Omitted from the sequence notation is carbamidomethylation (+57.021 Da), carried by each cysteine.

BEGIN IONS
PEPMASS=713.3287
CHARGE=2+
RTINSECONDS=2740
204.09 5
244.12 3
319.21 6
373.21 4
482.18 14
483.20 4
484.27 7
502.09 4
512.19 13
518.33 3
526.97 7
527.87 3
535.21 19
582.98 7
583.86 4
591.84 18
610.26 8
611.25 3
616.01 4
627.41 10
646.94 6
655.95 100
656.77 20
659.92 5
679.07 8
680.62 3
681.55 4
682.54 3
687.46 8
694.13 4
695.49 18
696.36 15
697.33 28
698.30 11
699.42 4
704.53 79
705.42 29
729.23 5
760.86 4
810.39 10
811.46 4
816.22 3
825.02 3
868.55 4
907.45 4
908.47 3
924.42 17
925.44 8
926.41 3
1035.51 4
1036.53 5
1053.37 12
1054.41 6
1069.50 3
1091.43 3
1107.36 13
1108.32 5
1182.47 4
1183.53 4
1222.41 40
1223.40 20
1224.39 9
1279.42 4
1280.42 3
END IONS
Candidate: DGAEENLSKYDGK
P(correct): 99%
Modified residues: none
Elemental formula: C59H92N16O25
Precursor mass error: +0.6 ppm
Intensity explained: 67%
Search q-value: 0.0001
Annotated peaks: 204.09 -> y2; 319.21 -> y3; 482.18 -> y4; 610.26 -> y5; 697.33 -> y6; 810.39 -> y7; 924.42 -> y8; 1053.37 -> y9; 1182.47 -> y10; 591.84 -> y10++; 627.41 -> y11++; 655.95 -> y12++; 244.12 -> b3; 373.21 -> b4; 502.09 -> b5; 729.23 -> b7; 816.22 -> b8; 1107.36 -> b10; 1222.41 -> b11; 1279.42 -> b12; 907.45 -> y8-NH3; 1035.51 -> y9-H2O; 1036.53 -> y9-NH3; 704.53 -> precursor-H2O++; 483.20 -> y4 iso1; 611.25 -> y5 iso1; 698.30 -> y6 iso1; 811.46 -> y7 iso1; 925.44 -> y8 iso1; 1054.41 -> y9 iso1; 1108.32 -> b10 iso1; 1223.40 -> b11 iso1; 1280.42 -> b12 iso1

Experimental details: Sampled organism(s): Magallana gigas. Conditions of this sample: material: gill mitochondria; extract: phosphoprotein-enriched mitochondrial proteins. The protease used was trypsin. Spectra were acquired by CID fragmentation. Fragments were measured at unit resolution, so match them within 0.5 m/z.